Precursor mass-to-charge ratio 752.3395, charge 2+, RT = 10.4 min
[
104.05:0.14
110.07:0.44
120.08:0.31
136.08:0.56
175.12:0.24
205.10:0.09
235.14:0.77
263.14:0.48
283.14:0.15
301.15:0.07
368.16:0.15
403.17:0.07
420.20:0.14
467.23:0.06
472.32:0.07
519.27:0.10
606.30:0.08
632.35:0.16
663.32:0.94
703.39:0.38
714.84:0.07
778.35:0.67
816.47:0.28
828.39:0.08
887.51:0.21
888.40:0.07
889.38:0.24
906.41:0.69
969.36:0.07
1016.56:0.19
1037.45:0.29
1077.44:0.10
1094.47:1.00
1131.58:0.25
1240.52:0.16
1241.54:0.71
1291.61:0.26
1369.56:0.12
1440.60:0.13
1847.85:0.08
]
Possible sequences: {"VYFGMQDGSVNMR": "99%"}
Modified residues: none
Calculated monoisotopic mass: 1502.6646 Da
Error: -0.1 ppm
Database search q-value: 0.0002
Observed mass: 1502.664 Da
Order not fixed by the main ion series: V1-Y2, N11-M12
Identified fragments: {"y10": 1094.47, "y6": 663.32, "a2": 235.14, "y11": 1241.54, "y8": 906.41, "y7": 778.35, "imm. Y": 136.08, "b2": 263.14, "imm. F": 120.08, "y9": 1037.45, "y8-NH3": 889.38, "y1": 175.12, "internal YFG": 368.16, "imm. M": 104.05, "y3": 420.20, "y10-NH3": 1077.44, "y4": 519.27, "internal FG": 205.10, "y5": 606.30, "y8-H2O": 888.40, "y3-NH3": 403.17, "b4": 467.23}

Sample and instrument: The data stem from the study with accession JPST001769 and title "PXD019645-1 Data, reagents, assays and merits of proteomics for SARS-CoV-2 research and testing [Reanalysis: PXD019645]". The proteins underwent trypsin digestion. For these measurements the instrument was Orbitrap Fusion Lumos.